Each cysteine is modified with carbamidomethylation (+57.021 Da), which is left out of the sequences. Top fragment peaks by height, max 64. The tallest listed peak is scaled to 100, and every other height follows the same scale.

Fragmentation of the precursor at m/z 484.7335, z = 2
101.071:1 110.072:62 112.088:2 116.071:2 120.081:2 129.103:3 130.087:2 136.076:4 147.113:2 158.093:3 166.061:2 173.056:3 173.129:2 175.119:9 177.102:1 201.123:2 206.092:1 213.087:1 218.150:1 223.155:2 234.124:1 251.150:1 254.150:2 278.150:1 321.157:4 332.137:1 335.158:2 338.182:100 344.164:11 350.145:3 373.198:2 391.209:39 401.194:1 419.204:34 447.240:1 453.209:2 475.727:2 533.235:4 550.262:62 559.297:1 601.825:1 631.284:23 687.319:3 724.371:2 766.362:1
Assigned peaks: 175.119: y1 | 338.182: y2 | 453.209: y3 | 550.262: y4 | 687.319: y5 | 344.164: y5(2+) | 419.204: b4 | 631.284: b6 | 158.093: y1-17 | 321.157: y2-17 | 533.235: y4-17 | 335.158: y5-18(2+) | 401.194: b4-18 | 254.150: a3 | 391.209: a4 | 475.727: precursor-18(2+) | 213.087: internal PD | 223.155: internal IH-28 | 251.150: internal IH | 350.145: internal HPD | 101.071: Imm-Q | 110.072: Imm-H | 112.088: Imm-R-17 | 136.076: Imm-Y
Proposed sequence: (pyro)-QGIHPDYR, confident, 99%
Modifications: cyclisation to pyroglutamate on the N-terminus | Chemical formula: C43H61N13O13 | Cleavages seen: 5 of 7 | Species: Burkholderia thailandensis | Neutral mass: 967.452 Da | Order not fixed by the main ion series: Q1-I3

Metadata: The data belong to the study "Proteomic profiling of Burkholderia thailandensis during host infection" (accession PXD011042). Species listed for the study: Homo sapiens and Burkholderia thailandensis. Sample conditions: extract: total lysate (input); fraction: gel band 10. Proteins were proteolysed with trypsin. The instrument used was Q Exactive.